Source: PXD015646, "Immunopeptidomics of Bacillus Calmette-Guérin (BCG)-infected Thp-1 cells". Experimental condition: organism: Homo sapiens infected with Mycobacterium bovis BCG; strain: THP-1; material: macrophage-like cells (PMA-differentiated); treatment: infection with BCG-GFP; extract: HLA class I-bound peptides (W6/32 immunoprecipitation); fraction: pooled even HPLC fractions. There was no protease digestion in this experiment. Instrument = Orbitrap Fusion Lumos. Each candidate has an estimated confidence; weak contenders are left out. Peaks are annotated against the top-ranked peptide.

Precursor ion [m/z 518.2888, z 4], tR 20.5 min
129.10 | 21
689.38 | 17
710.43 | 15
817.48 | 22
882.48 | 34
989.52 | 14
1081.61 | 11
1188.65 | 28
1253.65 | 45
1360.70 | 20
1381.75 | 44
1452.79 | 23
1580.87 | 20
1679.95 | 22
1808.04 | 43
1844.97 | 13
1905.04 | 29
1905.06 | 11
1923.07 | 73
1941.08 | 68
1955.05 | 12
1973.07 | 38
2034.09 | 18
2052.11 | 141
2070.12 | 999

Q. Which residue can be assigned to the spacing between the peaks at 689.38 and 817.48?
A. For a gap of 128.10, the match is lysine (K), with residue mass 128.09.

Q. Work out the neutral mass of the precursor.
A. The value is 2069.126 Da, the product of (m/z − 1.00728) and 4.

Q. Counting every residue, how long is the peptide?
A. Its length is 19 residues.

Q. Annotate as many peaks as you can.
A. 689.38 = y6; 710.43 = b6; 817.48 = y7; 882.48 = b8; 989.52 = y9; 1081.61 = b10; 1188.65 = y11; 1253.65 = b12; 1360.70 = y13; 1381.75 = b13; 1452.79 = b14; 1580.87 = b15; 1679.95 = b16; 1808.04 = b17; 1844.97 = y17; 1905.06 = b18-H2O; 1923.07 = b18; 1955.05 = y18-H2O; 1973.07 = y18; 2070.12 = precursor

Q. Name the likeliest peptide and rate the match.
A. PKRKAEGDAKGDKAKVKDE
Probability correct: 99%

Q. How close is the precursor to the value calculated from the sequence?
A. Calculated m/z 518.2880 implies an error of +1.5 ppm.